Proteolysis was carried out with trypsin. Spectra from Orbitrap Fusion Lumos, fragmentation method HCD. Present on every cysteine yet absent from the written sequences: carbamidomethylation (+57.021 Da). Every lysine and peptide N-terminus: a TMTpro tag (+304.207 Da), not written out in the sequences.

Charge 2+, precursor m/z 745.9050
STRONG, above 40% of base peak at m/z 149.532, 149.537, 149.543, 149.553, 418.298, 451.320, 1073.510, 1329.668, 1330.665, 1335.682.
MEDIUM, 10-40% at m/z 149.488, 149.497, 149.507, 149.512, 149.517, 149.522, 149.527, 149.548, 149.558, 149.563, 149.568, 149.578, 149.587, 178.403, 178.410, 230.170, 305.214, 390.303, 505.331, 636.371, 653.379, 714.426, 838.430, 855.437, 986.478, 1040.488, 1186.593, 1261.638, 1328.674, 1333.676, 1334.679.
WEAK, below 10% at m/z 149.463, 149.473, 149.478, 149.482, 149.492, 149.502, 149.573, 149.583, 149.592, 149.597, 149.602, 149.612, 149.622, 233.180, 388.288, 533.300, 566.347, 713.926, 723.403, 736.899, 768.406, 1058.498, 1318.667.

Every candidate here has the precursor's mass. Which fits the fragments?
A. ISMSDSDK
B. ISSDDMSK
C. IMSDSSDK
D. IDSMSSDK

A.

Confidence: confident, 99%
Fragment assignments: cleaved tag = 305.21 | a1 = 390.30 | b1 = 418.30 | y1 = 451.32 | b2 = 505.33 | y2 = 566.35 | b3 = 636.37 | y3 = 653.38 | b4 = 723.40 | prec-H2O++ = 736.90 | y4 = 768.41 | b5 = 838.43 | y5 = 855.44 | y6 = 986.48 | b7 = 1040.49 | y7 = 1073.51